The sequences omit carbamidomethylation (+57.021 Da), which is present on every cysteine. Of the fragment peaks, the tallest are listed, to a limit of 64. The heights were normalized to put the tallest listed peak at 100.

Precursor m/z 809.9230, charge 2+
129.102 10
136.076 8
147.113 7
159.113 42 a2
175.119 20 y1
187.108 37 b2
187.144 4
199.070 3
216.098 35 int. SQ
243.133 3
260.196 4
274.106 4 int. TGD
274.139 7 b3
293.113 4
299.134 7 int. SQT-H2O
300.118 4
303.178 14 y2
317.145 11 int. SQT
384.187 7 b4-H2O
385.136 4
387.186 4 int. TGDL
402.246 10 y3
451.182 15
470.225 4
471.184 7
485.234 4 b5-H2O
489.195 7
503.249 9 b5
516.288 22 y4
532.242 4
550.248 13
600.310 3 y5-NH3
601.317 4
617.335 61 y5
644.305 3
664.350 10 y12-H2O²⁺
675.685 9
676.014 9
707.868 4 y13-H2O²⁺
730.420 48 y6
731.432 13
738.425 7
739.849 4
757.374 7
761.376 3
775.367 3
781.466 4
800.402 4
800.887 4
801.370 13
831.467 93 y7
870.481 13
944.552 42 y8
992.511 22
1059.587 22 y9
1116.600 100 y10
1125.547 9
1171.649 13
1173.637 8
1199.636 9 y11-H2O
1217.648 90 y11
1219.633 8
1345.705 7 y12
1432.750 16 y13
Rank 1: SVSQTGDLTITNVQR - 99%
Elemental formula: C66H115N21O26
Theoretical neutral mass: 1617.8322 Da
Error: -0.5 ppm
Share of listed intensity explained: 74%
Backbone bonds with an ion: 13 of 14
Precursor neutral mass: 1617.831 Da

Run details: In terms of species, the sample is from Homo sapiens. Conditions of this sample: run type: fraction series; strain: Hep3B; material: cells; health: hepatocellular carcinoma; method: Q Exactive, data-dependent LC-MS/MS; fraction: fraction 2. Fragmentation method: HCD.